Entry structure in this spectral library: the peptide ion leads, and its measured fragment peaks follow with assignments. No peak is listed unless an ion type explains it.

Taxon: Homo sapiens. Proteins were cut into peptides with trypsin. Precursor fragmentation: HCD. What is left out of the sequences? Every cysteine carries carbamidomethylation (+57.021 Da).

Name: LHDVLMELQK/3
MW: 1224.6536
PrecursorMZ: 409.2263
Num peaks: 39
101.072 164 Imm-Q
102.056 136 Imm-E
104.054 576 Imm-M
110.072 270 Imm-H
129.103 251 y1-H2O
130.087 127 y1-NH3
147.113 210 y1
215.140 102 int EL-CO
223.156 55 a2
225.124 120 int EL-H2O
233.096 90 int ME-CO
242.151 183 int LQ
243.133 26 int EL
251.151 543 b2
253.094 216 int HD
257.162 196 y2-H2O
258.145 397 y2-NH3
261.091 206 int ME
275.172 170 y2
324.672 24 y5²⁺
328.188 25 int DVL
348.167 92 b3-H2O
352.162 110 int HDV
366.178 999 b3
371.192 31 int ELQ
374.173 32 int LME
388.256 246 y3
437.253 223 a4
465.247 844 b4
479.260 33 y8-H2O²⁺
499.288 228 y4-H2O
502.236 24 int MELQ
517.300 504 y4
550.334 107 a5
578.331 441 b5
630.327 22 y5-H2O
631.309 23 y5-NH3
648.339 374 y5
709.371 58 b6
Certainty: almost certain, 99%

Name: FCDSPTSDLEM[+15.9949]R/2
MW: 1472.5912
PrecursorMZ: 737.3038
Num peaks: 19
120.081 729 Imm-F
175.120 97 y1
276.064 174 int CD
280.111 278 a2
308.106 722 b2
322.154 100 y2
363.096 218 int CDS
423.132 385 b3
451.194 92 y3
510.162 259 b4
564.281 104 y4
663.764 98 y11²⁺
766.338 200 y6
867.397 89 y7
900.443 337 y8-CH4SO
964.441 999 y8
1051.475 346 y9
1102.498 338 y10-CH4SO
1166.495 761 y10
Certainty: almost certain, 99%